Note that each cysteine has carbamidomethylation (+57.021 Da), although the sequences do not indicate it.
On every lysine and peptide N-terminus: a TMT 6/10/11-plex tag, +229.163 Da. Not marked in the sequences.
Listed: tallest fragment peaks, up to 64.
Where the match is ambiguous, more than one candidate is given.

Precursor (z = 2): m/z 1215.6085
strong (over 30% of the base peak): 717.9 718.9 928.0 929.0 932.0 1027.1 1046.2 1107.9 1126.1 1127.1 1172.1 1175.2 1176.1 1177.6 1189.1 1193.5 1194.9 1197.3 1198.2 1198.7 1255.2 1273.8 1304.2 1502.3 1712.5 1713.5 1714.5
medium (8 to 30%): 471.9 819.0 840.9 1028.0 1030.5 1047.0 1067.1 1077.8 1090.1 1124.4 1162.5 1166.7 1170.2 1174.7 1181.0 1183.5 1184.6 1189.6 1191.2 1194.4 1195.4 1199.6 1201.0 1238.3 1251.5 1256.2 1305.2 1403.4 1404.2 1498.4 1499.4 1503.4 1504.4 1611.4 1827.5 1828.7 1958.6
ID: IEMDTLNEEVVSLYNFER - confident, 99%
Molecular formula: C104[13C]4H169N24[15N]O36S
Intensity explained: 48%
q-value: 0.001
Taxon: Homo sapiens
Termini: one end was not made by the enzyme
Annotated peaks:
b2+ 471.9
b4+ 717.9
b4+ isotope 718.9
b5+ 819.0
y7+ 928.0
y7+ isotope 929.0
b6+ 932.0
y8+ 1027.1
y8+ isotope 1028.0
b7+ 1046.2
b7+ isotope 1047.0
y9+ 1126.1
y9+ isotope 1127.1
b8+ 1175.2
b8+ isotope 1176.1
y10-NH3+ 1238.3
y10+ 1255.2
y10+ isotope 1256.2
b9+ 1304.2
b9+ isotope 1305.2
b10+ 1403.4
y12+ 1498.4
y12+ isotope 1499.4
b11+ 1502.3
b11+ isotope 1503.4
y13+ 1611.4
y14+ 1712.5
y15+ 1827.5
y16+ 1958.6

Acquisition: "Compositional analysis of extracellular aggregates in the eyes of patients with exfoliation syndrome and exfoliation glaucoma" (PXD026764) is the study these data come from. Organism: Homo sapiens. Lens capsule and aqueous humor from cataract surgery patients with exfoliation syndrome or exfoliation glaucoma were compared with cataract controls using TMT proteomics. The aim was to define the composition of exfoliation material and find biomarkers. Recorded for this sample: material: lens capsule; fraction: 23% acetonitrile elution step. Cleaved with trypsin. Fragmentation: CID; instrument: Orbitrap Fusion. Fragment masses are of low resolution, good to about 0.5 m/z.